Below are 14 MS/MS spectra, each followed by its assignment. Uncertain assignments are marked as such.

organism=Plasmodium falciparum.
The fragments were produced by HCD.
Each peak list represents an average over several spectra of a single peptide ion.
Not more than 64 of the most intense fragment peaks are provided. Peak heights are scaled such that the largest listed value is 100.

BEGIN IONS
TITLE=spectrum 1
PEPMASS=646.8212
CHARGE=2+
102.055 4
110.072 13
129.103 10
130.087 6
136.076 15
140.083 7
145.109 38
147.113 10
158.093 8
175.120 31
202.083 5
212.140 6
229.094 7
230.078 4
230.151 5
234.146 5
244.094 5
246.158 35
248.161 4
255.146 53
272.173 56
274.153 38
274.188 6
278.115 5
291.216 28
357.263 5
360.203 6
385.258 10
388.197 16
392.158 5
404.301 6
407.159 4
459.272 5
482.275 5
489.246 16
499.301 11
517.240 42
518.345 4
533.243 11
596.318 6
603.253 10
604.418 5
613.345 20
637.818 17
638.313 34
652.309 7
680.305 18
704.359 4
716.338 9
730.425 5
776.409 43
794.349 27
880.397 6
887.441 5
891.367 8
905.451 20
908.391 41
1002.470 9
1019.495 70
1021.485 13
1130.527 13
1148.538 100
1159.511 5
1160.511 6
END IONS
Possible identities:
* [iTRAQ4plex]-ENEYNNIPR (99%)
Share of listed intensity explained: 72%
Peak annotations:
1019.495,y8
272.173,y2
255.146,y2-NH3
776.409,y6
517.240,b3
908.391,b6
274.153,b1
145.109,whole tag
246.158,a1
638.313,prec-NH3^2
175.120,y1
794.349,b5
905.451,y7
613.345,y5
680.305,b4
637.818,prec-H2O^2
388.197,b2
489.246,a3
136.076,Imm-Y
1021.485,b7
499.301,y4
385.258,y3
1002.470,y8-NH3
891.367,b6-NH3
158.093,y1-NH3
229.094,int(NN)
652.309,a4
596.318,y5-NH3
360.203,a2
880.397,a6
887.441,y7-H2O
278.115,int(YN)
482.275,y4-NH3
244.094,int(NE)
392.158,int(YNN)
407.159,int(NEY)
102.055,Imm-E

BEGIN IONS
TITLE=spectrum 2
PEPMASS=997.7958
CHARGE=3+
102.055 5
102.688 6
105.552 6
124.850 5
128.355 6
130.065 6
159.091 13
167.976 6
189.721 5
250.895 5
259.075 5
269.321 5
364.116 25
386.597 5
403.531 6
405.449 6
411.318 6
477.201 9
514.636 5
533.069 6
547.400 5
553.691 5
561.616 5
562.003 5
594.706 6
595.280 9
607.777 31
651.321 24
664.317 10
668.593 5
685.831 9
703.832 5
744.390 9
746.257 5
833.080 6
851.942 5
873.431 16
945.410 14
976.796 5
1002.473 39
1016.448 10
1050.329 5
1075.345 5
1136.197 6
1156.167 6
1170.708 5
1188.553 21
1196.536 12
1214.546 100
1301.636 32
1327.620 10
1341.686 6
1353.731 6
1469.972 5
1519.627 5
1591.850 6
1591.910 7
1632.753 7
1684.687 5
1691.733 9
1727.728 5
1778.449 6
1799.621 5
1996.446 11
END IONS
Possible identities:
* [iTRAQ4plex]-DLEELEEWISEM[Oxidation]LPTAC[Carbamidomethyl]DESYK[iTRAQ4plex] (90%)
Share of listed intensity explained: 54%
Peak annotations:
1214.546,y9
1002.473,b7
1301.636,b9
607.777,y9^2
364.116,int(SEM[Oxidation])
1188.553,b8
873.431,b6
945.410,y6
159.091,Imm-W
1196.536,y9-H2O
1327.620,y10
664.317,y10^2
1016.448,y7
744.390,b5
477.201,int(ISEM[Oxidation])
102.055,Imm-E

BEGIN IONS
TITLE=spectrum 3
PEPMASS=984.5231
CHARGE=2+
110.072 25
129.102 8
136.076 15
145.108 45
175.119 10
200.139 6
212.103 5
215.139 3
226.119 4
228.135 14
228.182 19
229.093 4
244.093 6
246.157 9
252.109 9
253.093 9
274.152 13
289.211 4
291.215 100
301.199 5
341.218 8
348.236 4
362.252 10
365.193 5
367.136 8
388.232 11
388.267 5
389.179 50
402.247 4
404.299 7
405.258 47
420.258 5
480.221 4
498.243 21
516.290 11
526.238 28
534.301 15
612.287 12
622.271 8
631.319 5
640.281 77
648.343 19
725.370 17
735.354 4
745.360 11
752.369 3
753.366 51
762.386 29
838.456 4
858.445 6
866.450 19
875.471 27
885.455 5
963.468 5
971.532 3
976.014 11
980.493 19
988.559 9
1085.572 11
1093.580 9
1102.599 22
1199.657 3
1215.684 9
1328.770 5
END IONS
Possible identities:
* [iTRAQ4plex]-EDHNLINILNNENK[iTRAQ4plex] (99%)
Share of listed intensity explained: 88%
Peak annotations:
291.215,y1
640.281,b4
753.366,b5
389.179,b2
405.258,y2
145.108,whole tag
762.386,y5
526.238,b3
875.471,y6
110.072,Imm-H
1102.599,y8
498.243,a3
648.343,y4
980.493,b7
866.450,b6
725.370,a5
534.301,y3
228.135,int(NL)
274.152,b1
612.287,a4
516.290,y3-H2O
745.360,y5-NH3
388.232,y2-NH3
976.014,prec-NH3^2
1085.572,y8-NH3
252.109,int(HN)
246.157,a1
1215.684,y9
988.559,y7
253.093,int(DH)
1093.580,b8
367.136,int(DHN)
622.271,b4-H2O
341.218,int(NLI)
858.445,y6-NH3
200.139,int(NL-CO)
244.093,int(NE)
365.193,int(HNL)
963.468,b7-NH3
1328.770,y10
631.319,y4-NH3
480.221,int(DHNL)
838.456,a6
735.354,b5-H2O
229.093,int(NN)
971.532,y7-NH3

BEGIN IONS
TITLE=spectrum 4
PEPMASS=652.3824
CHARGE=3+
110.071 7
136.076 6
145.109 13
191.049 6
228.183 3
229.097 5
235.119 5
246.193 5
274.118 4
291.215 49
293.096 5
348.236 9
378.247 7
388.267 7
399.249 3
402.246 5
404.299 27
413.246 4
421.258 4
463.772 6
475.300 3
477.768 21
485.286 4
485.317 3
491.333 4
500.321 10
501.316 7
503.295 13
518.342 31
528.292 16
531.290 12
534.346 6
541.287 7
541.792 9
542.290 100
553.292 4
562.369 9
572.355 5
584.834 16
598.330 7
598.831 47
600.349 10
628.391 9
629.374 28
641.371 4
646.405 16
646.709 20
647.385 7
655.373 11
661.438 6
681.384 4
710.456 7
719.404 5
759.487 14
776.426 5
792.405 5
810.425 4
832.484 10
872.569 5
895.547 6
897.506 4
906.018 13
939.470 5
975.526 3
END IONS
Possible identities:
* [iTRAQ4plex]-FFNK[iTRAQ4plex]EEIIQNIK[iTRAQ4plex] (99%)
Share of listed intensity explained: 61%
Peak annotations:
542.290,b6^2
291.215,y1
598.831,b7^2
518.342,y3
629.374,y4-NH3
404.299,y2
477.768,b5^2
646.709,prec-NH3^3
646.405,y4
759.487,y5
145.109,whole tag
531.290,int(K[iTRAQ4plex]EE)
655.373,b8^2
832.484,y11^2
628.391,y4-H2O
776.426,b10^2
719.404,b9^2
402.246,int(K[iTRAQ4plex]E)
872.569,y6
413.246,b4^2
553.292,b3

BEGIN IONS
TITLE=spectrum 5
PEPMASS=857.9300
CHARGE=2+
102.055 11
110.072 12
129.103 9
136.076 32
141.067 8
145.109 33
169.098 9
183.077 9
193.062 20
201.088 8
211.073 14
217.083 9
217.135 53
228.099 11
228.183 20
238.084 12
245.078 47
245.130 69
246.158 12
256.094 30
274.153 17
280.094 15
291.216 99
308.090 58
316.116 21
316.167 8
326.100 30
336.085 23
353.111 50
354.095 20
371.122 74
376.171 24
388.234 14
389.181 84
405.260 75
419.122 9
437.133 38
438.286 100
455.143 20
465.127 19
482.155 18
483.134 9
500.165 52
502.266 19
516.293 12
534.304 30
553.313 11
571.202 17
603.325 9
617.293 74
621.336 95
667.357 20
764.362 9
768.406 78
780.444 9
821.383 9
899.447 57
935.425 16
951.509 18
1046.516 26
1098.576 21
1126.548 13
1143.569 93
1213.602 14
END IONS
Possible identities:
* [iTRAQ4plex]-EDIDFGNINDFK[iTRAQ4plex] (99%)
Share of listed intensity explained: 29%
Peak annotations:
438.286,y2
291.216,y1
389.181,b2
617.293,b4
145.109,whole tag
1098.576,y8
667.357,y4
502.266,b3
951.509,y7
274.153,b1
935.425,b7
1213.602,y9
246.158,a1
553.313,y3
102.055,Imm-E
821.383,b6
764.362,b5
780.444,y5

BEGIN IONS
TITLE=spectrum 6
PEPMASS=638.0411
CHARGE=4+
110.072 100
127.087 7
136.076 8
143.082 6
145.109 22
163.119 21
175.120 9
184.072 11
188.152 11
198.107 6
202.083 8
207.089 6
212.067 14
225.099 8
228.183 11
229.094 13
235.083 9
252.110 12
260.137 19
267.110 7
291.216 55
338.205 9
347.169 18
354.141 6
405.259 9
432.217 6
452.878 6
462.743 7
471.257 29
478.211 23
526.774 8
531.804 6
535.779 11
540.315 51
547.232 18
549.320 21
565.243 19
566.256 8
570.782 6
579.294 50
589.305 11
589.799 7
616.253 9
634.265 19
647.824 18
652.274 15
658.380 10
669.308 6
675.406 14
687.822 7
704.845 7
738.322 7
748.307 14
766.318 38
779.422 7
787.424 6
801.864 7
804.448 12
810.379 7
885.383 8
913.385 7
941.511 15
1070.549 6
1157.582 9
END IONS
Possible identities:
* [iTRAQ4plex]-DSMSSNFNNNHSEHENNRK[iTRAQ4plex] (99%)
Share of listed intensity explained: 73%
Peak annotations:
110.072,Imm-H
291.216,y1
579.294,y8^2
766.318,b6
471.257,y6^2
478.211,b3
145.109,whole tag
260.137,b1
634.265,b5-H2O
565.243,b4
547.232,b4-H2O
347.169,b2
647.824,y9^2
941.511,y6
652.274,b5
748.307,b6-H2O
675.406,y4
229.094,int(NN)
804.448,y5
252.110,int(NH)
535.779,y7^2
184.072,int(SN-H2O)
658.380,y4-NH3
1157.582,y8
338.205,y4^2
526.774,y7-H2O^2
566.256,b4 13C
885.383,a7
202.083,int(SN)
225.099,int(HS)
913.385,b7
267.110,int(EH)
810.379,y12-NH3^2
738.322,a6
704.845,y10^2
462.743,y6-NH3^2
570.782,y8-NH3^2
787.424,y5-NH3
354.141,int(HSE)
1070.549,y7
207.089,int(HS-H2O)
432.217,y9^3

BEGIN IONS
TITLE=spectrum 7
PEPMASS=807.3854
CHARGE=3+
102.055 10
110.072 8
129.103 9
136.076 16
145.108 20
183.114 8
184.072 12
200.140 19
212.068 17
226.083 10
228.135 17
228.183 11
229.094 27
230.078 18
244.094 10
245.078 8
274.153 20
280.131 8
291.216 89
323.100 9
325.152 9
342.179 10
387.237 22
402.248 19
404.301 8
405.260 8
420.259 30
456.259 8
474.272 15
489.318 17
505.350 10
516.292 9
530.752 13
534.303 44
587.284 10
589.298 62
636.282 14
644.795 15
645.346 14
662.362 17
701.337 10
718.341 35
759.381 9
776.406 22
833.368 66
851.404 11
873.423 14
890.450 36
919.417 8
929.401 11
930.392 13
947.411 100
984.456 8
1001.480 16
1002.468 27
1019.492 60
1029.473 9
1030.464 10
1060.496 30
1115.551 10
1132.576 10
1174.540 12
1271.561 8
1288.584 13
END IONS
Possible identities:
* [iTRAQ4plex]-ELSDEDNLNNIENNQNEK[iTRAQ4plex] (99%)
Share of listed intensity explained: 79%
Peak annotations:
947.411,b7
291.216,y1
833.368,b6
589.298,b4
1019.492,y7
534.303,y3
890.450,y6
718.341,b5
1060.496,b8
420.259,y2
1002.468,y7-NH3
229.094,int(NN)
776.406,y5
387.237,b2
274.153,b1
145.108,whole tag
402.248,y2-H2O
200.140,int(NL-CO)
230.078,int(DN)
662.362,y4
228.135,int(NL)
1001.480,y7-H2O
474.272,b3
873.423,y6-NH3
930.392,b7-NH3
1288.584,b10
1174.540,b9
929.401,b7-H2O
226.083,int(EN-H2O)
102.055,Imm-E
244.094,int(EN)
1132.576,y8
342.179,int(NLN)
1115.551,y8-NH3
516.292,y3-H2O
759.381,y5-NH3
245.078,int(DE)
456.259,b3-H2O
919.417,a7
1271.561,b10-NH3

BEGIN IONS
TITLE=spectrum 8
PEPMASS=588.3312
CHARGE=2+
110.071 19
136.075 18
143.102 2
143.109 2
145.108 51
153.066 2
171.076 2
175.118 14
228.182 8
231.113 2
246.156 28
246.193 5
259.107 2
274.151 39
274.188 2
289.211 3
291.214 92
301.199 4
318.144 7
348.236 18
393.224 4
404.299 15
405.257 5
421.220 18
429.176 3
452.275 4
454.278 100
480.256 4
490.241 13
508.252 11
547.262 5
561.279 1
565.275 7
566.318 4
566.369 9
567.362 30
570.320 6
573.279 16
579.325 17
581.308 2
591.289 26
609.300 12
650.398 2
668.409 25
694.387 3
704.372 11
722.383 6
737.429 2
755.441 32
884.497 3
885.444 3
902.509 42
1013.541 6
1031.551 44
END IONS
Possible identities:
* [iTRAQ4plex]-EFSTIYK[iTRAQ4plex] (99%)
Share of listed intensity explained: 73%
Peak annotations:
454.278,y2
291.214,y1
145.108,whole tag
902.509,y6
274.151,b1
755.441,y5
567.362,y3
246.156,a1
591.289,b4-H2O
668.409,y4
136.075,Imm-Y
421.220,b2
579.325,prec-H2O^2
490.241,b3-H2O
609.300,b4
704.372,b5-H2O
508.252,b3
722.383,b5
480.256,a3
393.224,a2
885.444,b6
694.387,a5
884.497,y6-H2O
737.429,y5-H2O
274.188,y1-NH3
581.308,a4
650.398,y4-H2O

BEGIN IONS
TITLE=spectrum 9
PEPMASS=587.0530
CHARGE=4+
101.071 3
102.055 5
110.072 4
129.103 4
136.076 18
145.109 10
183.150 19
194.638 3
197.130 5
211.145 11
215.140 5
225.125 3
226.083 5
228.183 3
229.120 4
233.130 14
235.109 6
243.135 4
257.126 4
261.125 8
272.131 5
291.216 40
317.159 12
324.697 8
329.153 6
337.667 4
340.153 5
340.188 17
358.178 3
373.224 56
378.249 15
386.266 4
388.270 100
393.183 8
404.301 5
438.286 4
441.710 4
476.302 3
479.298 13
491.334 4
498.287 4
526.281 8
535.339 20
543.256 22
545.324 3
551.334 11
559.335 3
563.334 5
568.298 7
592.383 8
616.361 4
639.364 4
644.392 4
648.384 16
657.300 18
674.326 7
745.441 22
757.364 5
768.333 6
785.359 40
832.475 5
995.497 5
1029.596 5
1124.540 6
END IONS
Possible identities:
* [iTRAQ4plex]-DGPENQPIEIDFTPPYPK[iTRAQ4plex] (99%)
Share of listed intensity explained: 73%
Peak annotations:
388.270,y2
373.224,y5^2
785.359,b6
291.216,y1
745.441,y5
543.256,b4
183.150,int(PI-CO)
136.076,Imm-Y
657.300,b5
340.188,int(PIE)
648.384,y4
233.130,int(PY-CO)
317.159,b2
551.334,y3
211.145,int(PI)
145.109,whole tag
324.697,y4^2
261.125,int(PY)
568.298,int(PIEID)
1124.540,b9
768.333,b6-NH3
215.140,int(IE-CO)
995.497,b8
102.055,Imm-E
757.364,a6
243.135,int(IE)
229.120,int(ID)
194.638,y2^2
358.178,int(PPY)
225.125,int(IE-H2O)
101.071,Imm-Q

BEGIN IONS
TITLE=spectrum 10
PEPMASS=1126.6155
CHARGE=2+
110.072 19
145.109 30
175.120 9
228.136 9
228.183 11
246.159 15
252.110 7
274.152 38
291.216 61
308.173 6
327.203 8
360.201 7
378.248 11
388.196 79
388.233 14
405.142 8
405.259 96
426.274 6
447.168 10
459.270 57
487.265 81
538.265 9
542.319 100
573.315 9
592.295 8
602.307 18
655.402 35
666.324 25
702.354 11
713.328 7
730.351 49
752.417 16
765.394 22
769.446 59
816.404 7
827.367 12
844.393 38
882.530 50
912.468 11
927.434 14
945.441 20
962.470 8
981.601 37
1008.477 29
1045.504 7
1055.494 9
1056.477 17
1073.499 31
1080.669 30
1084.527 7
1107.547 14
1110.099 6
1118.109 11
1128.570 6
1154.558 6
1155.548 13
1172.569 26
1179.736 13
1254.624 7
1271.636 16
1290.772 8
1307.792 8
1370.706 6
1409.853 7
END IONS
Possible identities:
* [iTRAQ4plex]-ENVNENTQVVVINLHNK[iTRAQ4plex] (99%)
Share of listed intensity explained: 83%
Peak annotations:
542.319,y3
405.259,y2
487.265,b3
388.196,b2
291.216,y1
769.446,y5
459.270,a3
882.530,y6
730.351,b5
844.393,b6
274.152,b1
981.601,y7
655.402,y4
1073.499,b8
1080.669,y8
145.109,whole tag
1172.569,b9
945.441,b7
110.072,Imm-H
1056.477,b8-NH3
1271.636,b10
752.417,y5-NH3
246.159,a1
927.434,b7-H2O
388.233,y2-NH3
1179.736,y9
1155.548,b9-NH3
827.367,b6-NH3
1118.109,prec-NH3^2
702.354,a5
228.136,int(QV)
1055.494,b8-H2O
327.203,int(QVV)
1307.792,y10
1290.772,y10-NH3
252.110,int(HN)
360.201,a2
816.404,a6
713.328,b5-NH3
1045.504,a8
1370.706,b11
426.274,int(QVVV)
1154.558,b9-H2O

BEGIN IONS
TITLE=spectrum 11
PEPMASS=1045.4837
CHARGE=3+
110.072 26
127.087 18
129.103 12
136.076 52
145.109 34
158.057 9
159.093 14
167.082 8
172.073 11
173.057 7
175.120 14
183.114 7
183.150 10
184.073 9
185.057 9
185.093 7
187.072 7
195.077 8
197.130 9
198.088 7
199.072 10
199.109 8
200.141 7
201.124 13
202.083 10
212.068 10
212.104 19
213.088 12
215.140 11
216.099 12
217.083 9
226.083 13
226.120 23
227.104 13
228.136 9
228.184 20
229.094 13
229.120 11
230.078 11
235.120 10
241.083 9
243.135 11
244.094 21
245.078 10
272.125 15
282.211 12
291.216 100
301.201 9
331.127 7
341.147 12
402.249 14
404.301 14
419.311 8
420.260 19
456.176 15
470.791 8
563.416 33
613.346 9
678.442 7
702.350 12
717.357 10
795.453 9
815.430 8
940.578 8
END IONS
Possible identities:
* [iTRAQ4plex]-EELGELFAQVPS[Phospho]M[Oxidation]GEEGGDADLSIEK[iTRAQ4plex] (40%)
* [iTRAQ4plex]-EELGELFAQVPSM[Oxidation]GEEGGDADLS[Phospho]IEK[iTRAQ4plex] (20%)
Positional isomers that this scan does not fully resolve.
Peak annotations under the best match:
291.216,y1
145.109,whole tag
420.260,y2
402.249,y2-H2O
702.350,b5
815.430,b6

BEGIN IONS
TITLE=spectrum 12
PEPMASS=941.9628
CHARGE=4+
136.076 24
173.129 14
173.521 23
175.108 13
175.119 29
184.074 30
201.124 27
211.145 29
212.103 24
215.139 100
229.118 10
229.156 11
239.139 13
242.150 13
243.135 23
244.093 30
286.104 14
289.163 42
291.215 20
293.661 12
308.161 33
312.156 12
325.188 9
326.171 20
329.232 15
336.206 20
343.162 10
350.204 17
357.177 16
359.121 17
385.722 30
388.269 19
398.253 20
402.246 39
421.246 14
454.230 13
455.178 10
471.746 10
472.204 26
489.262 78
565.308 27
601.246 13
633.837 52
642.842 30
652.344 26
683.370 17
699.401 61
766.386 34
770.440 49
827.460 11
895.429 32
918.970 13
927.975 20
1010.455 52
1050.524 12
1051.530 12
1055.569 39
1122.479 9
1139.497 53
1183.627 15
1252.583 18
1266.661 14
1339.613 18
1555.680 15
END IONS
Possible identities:
* [iTRAQ4plex]-AIC[Carbamidomethyl]PLAGDLQTVLDNELEISESLEDENSYINR (99%)
Share of listed intensity explained: 65%; Protein match: MATH and LRR domain-containing protein PFE0570w (PFE0570w, Q8I3Z1)
Peak annotations:
215.139,int(EL-CO)
489.262,b3
699.401,b5
1139.497,y9
1010.455,y8
770.440,b6
289.163,y2
402.246,y3
1055.569,b9
766.386,y6
895.429,y7
244.093,int(NE)
211.145,int(PL)
175.119,y1
565.308,y4
201.124,int(TV)
472.204,int(LDNE)
652.344,y5
136.076,Imm-Y
243.135,int(EL)
1339.613,y11
1252.583,y10
359.121,int(DNE)
357.177,int(DLQ)
329.232,b2
1183.627,b10
1555.680,y13
1266.661,b11-H2O
173.129,int(TV-CO)
454.230,int(PLAGD)
242.150,int(LQ)
827.460,b7
229.118,int(DL)
343.162,int(LDN)
1122.479,y9-NH3

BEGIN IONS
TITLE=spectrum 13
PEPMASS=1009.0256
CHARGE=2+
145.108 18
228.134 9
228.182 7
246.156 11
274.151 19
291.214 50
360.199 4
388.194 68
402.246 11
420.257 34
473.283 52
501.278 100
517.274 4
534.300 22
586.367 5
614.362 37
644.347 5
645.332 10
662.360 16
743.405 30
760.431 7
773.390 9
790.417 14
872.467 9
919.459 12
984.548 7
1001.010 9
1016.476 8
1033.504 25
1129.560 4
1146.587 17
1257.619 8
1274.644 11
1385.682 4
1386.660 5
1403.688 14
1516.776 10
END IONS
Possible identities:
* [iTRAQ4plex]-ENIIEQLNEQQNEK[iTRAQ4plex] (99%)
Share of listed intensity explained: 95%
Peak annotations:
501.278,b3
388.194,b2
473.283,a3
291.214,y1
614.362,b4
420.257,y2
743.405,b5
1033.504,y7
534.300,y3
274.151,b1
145.108,whole tag
1146.587,y8
662.360,y4
1403.688,y10
790.417,y5
919.459,y6
246.156,a1
402.246,y2-H2O
1274.644,y9
645.332,y4-NH3
1516.776,y11
773.390,y5-NH3
228.134,int(NI)
1257.619,y9-NH3
1016.476,y7-NH3
984.548,b7
1386.660,y10-NH3
586.367,a4
644.347,y4-H2O
1129.560,y8-NH3
360.199,a2
1385.682,y10-H2O

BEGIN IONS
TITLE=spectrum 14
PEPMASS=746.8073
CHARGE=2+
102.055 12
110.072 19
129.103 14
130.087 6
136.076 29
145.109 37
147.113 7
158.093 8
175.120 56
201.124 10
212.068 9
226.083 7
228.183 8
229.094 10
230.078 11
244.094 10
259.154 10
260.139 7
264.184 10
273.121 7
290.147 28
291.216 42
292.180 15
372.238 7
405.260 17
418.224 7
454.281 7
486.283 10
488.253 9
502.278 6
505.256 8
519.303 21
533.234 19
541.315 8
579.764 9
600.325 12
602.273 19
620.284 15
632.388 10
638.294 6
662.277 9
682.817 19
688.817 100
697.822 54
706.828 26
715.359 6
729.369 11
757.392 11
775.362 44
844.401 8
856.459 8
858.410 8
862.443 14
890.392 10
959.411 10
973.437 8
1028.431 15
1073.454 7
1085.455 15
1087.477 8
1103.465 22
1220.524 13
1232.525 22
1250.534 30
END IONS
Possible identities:
* [iTRAQ4plex]-FGSS[Phospho]DIENEDR (60%)
* [iTRAQ4plex]-FGS[Phospho]SDIENEDR (35%)
Positional isomers that this scan does not fully resolve.
Peak annotations under the best match:
175.120,y1
697.822,prec-H3PO4^2
775.362,y6
145.109,whole tag
290.147,y2
1103.465,y10-H3PO4
533.234,y4
292.180,b1
620.284,b5-H3PO4
1220.524,b10-H3PO4
102.055,Imm-E
890.392,y7
959.411,y8-H3PO4
264.184,a1
662.277,y5
505.256,b4-H3PO4
158.093,y1-NH3
418.224,b3-H2O
273.121,y2-NH3